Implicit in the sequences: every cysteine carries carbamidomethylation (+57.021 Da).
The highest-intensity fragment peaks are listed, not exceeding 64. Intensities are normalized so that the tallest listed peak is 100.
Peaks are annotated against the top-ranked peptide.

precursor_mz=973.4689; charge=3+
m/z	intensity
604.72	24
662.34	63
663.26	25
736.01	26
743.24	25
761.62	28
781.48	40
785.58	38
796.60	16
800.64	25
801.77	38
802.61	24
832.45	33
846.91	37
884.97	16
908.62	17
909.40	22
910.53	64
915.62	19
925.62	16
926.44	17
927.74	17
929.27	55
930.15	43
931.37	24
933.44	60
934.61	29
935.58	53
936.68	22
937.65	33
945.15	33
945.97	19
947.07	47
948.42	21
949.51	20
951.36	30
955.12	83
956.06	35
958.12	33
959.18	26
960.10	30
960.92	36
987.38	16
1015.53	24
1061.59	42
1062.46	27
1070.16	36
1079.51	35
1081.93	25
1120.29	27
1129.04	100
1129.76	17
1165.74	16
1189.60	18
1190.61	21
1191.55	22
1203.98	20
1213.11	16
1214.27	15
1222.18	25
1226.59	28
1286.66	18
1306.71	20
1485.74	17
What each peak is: 662.34 y(6), 832.45 y(8), 933.44 y(9), 1061.59 y(11), 1190.61 y(12), 846.91 y(16)++, 1226.59 b(12), 1485.74 b(14), 958.12 b(18)++, 1079.51 b(21)++, 1129.04 b(22)++, 1222.18 b(24)++, 1286.66 b(25)++, 1165.74 y(23)-H2O++, 1120.29 b(22)-H2O++, 1213.11 b(24)-H2O++, 781.48 b(7) or y(15)++, 663.26 y(6) 13C, 934.61 y(9) 13C, 1062.46 y(11) 13C
Putative peptide: DVVKEPIAESSAMQDQEGATAVSVEEAK [99%]
Chemical formula: C121H200N32O49S; Calculated monoisotopic mass: 2917.3863 Da; Explained intensity: 35%; Bond coverage: 11 of 27; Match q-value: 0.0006; From protein: S1 motif domain-containing protein (KP509_32G048200, A0A8T2QT36); Protein positions: 428-455; Species: Ceratopteris richardii

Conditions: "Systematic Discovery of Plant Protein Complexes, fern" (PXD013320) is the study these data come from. The biological source of the sample is Ceratopteris richardii. Conditions of this sample: run type: fraction series; material: frond extract; extract: native extract, size exclusion chromatography. The peptides result from digestion with trypsin. Recorded on Orbitrap Fusion. MS2 resolution: low (0.5 m/z tolerance).